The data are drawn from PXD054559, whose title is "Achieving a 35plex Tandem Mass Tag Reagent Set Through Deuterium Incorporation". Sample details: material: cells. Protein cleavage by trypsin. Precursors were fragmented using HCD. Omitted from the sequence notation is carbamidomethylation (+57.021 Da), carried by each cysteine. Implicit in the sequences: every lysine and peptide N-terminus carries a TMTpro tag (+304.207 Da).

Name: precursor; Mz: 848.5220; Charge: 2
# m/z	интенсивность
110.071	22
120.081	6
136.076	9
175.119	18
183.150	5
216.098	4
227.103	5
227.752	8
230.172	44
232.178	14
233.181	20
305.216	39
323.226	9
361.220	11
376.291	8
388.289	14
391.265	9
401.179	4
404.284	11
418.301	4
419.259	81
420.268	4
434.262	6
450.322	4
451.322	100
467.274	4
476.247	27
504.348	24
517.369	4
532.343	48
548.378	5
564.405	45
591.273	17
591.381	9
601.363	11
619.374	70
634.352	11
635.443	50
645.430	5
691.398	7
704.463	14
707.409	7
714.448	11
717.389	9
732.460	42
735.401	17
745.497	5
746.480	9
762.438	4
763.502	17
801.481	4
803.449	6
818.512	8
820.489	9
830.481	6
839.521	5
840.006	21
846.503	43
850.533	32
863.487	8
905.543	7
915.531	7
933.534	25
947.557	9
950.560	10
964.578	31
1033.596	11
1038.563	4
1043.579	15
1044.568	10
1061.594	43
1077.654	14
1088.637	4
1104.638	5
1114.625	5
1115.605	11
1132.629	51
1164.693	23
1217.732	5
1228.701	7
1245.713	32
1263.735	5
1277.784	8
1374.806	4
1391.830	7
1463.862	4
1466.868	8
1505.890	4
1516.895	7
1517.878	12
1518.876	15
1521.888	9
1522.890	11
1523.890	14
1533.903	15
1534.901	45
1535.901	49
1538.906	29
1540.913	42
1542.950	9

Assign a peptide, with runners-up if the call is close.
NLSLNSQALK [99%]

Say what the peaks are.
216.098,internal SQ
305.216,whole tag
391.265,a1
401.179,internal NSQA
419.259,b1
451.322,y1
504.348,a2
532.343,b2
564.405,y2
591.381,a3
601.363,b3-H2O
619.374,b3
635.443,y3
704.463,a4
714.448,b4-H2O
732.460,b4
746.480,y4-NH3
763.502,y4
818.512,a5
839.521,precursor-H2O++
840.006,precursor-NH3++
846.503,b5
850.533,y5
905.543,a6
915.531,b6-H2O
933.534,b6
947.557,y6-NH3
964.578,y6
1033.596,a7
1043.579,b7-H2O
1044.568,b7-NH3
1061.594,b7
1077.654,y7
1104.638,a8
1114.625,b8-H2O
1115.605,b8-NH3
1132.629,b8
1164.693,y8
1245.713,b9
1277.784,y9

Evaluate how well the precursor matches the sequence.
Against the calculated m/z of 848.5161, the error is +7.0 ppm.

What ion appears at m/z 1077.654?
m/z 1077.654 corresponds to y7, i.e. the last 7 residues (LNSQALK), charge 1+.

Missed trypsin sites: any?
Missed cleavages: none.